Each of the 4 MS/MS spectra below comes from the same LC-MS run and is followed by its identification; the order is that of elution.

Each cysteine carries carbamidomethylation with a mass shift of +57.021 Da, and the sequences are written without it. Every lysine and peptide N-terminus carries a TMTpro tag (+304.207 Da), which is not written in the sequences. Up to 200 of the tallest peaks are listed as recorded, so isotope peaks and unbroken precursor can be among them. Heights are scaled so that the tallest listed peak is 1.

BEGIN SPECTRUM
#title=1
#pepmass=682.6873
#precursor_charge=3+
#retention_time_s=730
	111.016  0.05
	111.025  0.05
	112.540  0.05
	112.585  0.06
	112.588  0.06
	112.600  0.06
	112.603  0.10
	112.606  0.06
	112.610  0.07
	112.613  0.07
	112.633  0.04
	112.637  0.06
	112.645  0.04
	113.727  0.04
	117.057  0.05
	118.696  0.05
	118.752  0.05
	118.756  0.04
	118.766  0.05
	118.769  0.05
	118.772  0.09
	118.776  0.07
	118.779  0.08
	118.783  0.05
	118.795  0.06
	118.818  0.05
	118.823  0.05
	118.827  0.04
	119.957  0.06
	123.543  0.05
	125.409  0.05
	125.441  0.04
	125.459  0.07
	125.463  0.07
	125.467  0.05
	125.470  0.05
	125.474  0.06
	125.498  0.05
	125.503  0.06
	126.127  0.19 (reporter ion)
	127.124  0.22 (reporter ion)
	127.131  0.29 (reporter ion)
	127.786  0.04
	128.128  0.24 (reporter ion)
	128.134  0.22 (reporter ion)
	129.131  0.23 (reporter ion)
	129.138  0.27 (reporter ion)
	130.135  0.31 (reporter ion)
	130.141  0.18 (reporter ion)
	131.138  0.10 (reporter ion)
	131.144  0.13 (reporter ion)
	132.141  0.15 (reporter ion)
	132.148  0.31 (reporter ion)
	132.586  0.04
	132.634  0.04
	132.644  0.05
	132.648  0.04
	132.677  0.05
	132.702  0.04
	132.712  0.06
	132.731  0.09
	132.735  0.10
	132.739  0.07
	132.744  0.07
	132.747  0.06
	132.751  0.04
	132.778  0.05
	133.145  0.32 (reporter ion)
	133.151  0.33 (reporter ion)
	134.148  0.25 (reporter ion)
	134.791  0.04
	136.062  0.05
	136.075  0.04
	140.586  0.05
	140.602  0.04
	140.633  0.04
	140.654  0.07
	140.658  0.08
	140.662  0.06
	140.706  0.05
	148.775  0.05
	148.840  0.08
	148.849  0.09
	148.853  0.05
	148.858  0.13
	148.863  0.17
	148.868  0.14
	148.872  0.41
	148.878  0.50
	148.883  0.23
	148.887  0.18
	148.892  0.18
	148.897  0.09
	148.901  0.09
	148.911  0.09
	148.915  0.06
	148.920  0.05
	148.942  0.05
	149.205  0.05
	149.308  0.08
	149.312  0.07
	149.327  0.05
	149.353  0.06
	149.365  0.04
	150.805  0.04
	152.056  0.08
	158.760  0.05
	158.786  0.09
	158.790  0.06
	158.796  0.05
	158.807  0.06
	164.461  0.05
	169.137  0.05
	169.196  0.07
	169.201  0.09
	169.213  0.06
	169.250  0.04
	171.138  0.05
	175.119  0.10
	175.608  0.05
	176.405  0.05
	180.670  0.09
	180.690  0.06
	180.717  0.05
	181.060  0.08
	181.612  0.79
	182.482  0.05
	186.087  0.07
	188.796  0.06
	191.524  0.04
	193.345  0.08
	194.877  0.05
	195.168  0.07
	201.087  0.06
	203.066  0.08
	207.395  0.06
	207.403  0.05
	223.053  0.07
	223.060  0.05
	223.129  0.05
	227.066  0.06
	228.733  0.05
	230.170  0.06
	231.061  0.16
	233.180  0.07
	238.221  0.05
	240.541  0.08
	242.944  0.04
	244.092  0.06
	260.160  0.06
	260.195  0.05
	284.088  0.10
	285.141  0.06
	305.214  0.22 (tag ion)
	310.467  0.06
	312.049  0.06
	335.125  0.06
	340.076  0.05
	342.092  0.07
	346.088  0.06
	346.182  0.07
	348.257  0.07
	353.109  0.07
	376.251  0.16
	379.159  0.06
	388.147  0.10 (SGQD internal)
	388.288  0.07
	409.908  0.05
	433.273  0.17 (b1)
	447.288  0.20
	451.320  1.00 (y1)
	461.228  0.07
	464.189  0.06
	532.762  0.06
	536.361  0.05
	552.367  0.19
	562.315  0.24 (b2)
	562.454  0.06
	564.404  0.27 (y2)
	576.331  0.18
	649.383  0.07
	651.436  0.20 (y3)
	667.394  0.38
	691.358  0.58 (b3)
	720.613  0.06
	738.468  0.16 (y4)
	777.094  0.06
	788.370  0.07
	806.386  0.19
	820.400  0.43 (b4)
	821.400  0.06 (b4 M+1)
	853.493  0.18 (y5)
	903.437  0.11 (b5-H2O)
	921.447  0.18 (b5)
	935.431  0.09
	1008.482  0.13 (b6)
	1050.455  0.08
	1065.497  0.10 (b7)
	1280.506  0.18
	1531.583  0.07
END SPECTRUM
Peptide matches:
- QEEETSGQDSSLK [very strong]
Molecular formula: C72[13C]14H142N18[15N]4O34; Matched intensity: 37%; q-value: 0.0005; Species: Homo sapiens; Stretches of unproven order: none

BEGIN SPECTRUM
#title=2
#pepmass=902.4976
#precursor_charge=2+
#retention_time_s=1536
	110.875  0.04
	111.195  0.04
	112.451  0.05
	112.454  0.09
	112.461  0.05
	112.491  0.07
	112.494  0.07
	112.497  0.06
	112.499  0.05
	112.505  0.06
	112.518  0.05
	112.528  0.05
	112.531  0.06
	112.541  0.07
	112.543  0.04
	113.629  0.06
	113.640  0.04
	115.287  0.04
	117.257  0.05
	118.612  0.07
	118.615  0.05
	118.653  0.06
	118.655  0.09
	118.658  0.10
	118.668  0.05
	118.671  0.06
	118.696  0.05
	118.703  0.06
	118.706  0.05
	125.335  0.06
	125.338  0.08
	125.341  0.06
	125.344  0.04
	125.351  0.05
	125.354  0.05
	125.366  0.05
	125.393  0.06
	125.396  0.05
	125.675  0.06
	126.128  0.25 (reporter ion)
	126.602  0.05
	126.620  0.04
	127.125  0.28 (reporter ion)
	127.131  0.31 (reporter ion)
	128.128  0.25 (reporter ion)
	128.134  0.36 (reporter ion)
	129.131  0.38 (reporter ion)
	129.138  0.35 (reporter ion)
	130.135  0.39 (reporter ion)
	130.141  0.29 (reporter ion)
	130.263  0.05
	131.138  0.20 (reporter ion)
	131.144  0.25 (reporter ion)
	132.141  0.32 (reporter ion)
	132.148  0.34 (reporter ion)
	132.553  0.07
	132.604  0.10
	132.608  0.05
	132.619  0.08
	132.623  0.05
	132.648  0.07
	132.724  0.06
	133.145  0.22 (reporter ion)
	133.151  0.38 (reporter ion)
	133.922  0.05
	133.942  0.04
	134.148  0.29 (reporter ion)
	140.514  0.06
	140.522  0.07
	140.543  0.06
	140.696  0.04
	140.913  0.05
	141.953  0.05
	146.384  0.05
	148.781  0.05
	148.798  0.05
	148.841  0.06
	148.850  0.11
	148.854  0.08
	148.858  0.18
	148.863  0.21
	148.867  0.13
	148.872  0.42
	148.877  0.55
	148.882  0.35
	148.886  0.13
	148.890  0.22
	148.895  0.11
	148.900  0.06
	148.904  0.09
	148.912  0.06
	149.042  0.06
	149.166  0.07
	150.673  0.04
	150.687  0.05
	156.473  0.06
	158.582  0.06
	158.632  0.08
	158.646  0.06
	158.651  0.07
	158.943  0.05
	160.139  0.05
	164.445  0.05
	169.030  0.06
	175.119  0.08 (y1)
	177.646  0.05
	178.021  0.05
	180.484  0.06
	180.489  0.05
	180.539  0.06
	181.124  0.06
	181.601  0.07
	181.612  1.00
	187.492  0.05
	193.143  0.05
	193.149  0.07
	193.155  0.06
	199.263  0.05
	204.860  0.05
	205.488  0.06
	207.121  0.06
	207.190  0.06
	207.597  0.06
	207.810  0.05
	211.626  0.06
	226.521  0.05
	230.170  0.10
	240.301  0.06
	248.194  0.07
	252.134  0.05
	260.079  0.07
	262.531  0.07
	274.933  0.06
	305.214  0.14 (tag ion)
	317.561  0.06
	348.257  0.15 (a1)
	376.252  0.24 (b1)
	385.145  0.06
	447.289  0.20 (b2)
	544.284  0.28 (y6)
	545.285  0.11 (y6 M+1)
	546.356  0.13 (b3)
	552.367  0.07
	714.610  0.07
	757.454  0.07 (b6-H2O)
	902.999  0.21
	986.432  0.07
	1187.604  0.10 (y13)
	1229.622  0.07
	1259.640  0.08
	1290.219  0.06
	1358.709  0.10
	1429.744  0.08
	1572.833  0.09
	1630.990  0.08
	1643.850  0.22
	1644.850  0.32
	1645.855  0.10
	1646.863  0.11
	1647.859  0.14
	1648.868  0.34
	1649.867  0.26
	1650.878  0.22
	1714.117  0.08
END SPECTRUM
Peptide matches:
- AAVAASVGLSEGPAGSR [strong]
Molecular formula: C70[13C]7H131N21[15N]2O26; Matched intensity: 34%; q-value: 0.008; Species: Homo sapiens; Stretches of unproven order: A5-E11, G12-S16

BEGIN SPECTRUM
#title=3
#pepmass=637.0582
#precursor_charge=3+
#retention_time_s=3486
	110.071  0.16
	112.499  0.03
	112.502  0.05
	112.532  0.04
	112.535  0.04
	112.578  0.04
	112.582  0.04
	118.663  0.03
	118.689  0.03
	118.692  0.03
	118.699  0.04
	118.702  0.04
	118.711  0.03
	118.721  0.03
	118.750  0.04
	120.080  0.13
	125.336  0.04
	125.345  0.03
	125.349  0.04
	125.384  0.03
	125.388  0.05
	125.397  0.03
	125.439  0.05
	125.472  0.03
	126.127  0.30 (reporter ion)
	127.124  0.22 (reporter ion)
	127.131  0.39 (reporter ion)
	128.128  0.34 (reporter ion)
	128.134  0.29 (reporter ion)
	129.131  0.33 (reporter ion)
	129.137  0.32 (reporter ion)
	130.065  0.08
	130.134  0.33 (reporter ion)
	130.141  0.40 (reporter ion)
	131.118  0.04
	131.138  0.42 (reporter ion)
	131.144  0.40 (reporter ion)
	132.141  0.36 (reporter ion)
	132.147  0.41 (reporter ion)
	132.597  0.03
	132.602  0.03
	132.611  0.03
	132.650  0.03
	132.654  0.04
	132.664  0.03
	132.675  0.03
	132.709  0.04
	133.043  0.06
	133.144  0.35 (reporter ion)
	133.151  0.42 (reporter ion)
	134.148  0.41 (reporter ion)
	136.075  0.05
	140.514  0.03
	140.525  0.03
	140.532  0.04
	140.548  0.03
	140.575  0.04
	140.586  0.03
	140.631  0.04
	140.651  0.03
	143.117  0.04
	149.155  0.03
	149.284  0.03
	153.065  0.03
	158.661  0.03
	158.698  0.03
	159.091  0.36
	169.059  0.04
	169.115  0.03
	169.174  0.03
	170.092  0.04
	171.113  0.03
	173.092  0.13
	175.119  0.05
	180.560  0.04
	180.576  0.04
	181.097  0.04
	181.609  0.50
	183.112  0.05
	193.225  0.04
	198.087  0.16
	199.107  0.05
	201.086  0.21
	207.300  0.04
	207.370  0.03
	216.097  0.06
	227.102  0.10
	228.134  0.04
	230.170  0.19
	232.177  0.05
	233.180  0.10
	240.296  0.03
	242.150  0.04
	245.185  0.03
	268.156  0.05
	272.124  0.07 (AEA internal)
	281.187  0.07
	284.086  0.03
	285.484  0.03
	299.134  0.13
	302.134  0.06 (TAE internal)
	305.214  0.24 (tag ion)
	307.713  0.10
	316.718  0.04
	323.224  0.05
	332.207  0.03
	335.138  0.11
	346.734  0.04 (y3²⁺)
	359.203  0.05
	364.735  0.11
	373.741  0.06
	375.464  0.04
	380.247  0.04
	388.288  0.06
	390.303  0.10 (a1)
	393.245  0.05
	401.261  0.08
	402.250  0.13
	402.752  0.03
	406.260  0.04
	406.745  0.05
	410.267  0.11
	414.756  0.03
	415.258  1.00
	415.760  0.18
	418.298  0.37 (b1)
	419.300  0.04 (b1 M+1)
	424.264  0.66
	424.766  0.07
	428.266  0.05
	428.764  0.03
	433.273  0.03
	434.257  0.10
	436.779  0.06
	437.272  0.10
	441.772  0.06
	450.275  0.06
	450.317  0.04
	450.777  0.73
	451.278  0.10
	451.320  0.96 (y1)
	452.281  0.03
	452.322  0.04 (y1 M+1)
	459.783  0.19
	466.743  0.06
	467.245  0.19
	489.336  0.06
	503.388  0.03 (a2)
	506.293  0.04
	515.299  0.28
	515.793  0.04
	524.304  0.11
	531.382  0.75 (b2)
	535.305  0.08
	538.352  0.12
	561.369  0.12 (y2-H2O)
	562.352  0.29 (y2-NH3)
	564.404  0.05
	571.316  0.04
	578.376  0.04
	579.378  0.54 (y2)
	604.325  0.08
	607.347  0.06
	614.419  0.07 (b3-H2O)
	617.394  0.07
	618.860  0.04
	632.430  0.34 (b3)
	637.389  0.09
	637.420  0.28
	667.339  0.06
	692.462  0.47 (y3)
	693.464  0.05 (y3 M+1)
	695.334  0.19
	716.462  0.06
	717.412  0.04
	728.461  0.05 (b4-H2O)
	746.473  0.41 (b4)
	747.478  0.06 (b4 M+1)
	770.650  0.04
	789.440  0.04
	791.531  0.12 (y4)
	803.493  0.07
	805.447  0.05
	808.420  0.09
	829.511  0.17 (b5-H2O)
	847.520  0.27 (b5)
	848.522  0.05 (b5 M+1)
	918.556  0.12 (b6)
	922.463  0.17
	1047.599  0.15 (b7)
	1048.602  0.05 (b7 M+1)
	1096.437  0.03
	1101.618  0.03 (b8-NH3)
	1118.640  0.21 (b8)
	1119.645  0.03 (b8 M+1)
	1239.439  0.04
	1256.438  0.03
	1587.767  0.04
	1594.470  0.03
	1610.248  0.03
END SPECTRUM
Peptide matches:
- LITNTAEAVLQK [very strong]
Molecular formula: C73[13C]14H151N17[15N]4O25; Matched intensity: 49%; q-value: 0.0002; Species: Homo sapiens; Stretches of unproven order: none

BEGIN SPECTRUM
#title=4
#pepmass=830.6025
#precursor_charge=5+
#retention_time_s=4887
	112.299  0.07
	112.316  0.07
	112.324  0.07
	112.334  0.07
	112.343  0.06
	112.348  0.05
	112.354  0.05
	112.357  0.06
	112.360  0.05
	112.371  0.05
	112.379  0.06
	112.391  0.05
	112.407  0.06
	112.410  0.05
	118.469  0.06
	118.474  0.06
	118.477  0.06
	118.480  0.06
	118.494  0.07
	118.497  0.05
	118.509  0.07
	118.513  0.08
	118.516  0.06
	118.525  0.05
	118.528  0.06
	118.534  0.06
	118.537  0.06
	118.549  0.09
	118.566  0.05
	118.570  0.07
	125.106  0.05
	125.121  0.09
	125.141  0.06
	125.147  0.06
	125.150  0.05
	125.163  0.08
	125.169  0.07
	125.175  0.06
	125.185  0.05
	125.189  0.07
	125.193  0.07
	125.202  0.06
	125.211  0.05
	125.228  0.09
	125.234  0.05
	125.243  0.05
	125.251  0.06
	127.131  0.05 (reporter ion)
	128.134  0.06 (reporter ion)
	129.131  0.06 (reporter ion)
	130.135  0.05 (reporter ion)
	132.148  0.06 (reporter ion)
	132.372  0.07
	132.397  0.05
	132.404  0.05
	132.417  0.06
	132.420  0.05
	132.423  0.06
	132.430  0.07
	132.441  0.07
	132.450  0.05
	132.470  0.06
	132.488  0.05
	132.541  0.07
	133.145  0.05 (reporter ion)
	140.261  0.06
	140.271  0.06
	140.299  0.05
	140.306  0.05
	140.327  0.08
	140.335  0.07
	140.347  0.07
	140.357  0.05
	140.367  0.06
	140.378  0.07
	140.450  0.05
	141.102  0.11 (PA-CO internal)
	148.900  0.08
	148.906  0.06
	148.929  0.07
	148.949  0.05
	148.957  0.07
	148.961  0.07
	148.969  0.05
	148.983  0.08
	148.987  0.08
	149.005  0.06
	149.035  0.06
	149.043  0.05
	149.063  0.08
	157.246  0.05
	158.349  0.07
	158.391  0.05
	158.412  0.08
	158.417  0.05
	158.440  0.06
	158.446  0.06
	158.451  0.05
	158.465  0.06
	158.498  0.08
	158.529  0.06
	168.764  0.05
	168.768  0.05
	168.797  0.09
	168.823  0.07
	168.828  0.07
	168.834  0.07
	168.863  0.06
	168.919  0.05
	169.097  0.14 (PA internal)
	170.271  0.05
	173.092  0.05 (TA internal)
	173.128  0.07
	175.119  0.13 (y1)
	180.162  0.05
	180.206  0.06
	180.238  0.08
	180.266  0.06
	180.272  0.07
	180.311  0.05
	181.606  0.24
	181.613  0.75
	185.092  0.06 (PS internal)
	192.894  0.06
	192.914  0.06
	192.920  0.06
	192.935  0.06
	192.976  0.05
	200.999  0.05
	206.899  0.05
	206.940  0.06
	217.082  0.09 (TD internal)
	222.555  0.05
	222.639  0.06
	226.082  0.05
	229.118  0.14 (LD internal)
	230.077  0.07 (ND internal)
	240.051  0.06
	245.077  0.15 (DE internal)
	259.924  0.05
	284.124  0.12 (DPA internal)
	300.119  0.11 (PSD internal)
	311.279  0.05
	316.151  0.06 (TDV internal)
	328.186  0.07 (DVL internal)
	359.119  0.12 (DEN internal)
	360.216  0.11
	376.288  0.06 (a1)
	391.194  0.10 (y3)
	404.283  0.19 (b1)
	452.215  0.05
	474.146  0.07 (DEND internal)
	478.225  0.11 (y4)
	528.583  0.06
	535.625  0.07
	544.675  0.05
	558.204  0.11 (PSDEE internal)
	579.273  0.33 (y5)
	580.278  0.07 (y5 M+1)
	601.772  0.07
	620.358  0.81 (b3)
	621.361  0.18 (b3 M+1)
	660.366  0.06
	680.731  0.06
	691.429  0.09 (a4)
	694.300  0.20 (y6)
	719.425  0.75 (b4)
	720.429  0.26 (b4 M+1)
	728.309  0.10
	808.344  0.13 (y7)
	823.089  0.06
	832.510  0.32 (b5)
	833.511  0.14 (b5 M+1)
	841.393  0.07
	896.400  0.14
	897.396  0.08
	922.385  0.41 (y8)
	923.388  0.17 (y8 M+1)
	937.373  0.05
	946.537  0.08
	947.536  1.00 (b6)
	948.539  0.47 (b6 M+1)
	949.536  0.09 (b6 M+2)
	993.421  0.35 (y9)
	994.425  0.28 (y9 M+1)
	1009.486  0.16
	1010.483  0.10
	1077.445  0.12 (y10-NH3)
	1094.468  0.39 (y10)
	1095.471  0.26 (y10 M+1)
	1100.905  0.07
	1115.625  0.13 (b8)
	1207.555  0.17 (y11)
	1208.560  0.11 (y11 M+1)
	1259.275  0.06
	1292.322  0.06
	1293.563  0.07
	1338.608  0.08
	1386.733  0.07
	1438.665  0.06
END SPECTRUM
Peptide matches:
- VTDVLDPALGPSDEELLASLDENDELTANNDTSSER [strong]
Molecular formula: C166[13C]7H279N43[15N]2O72; Matched intensity: 48%; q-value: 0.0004; Species: Homo sapiens; Stretches of unproven order: T2-D3, P7-A8, L9-E25, S34-E35

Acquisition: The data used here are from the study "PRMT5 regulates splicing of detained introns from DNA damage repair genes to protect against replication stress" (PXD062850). Source organism: Homo sapiens. Experimental condition: material: Merkel cell carcinoma cells. The digesting enzyme was trypsin. Mass spectrometer Orbitrap Eclipse, fragmentation HCD.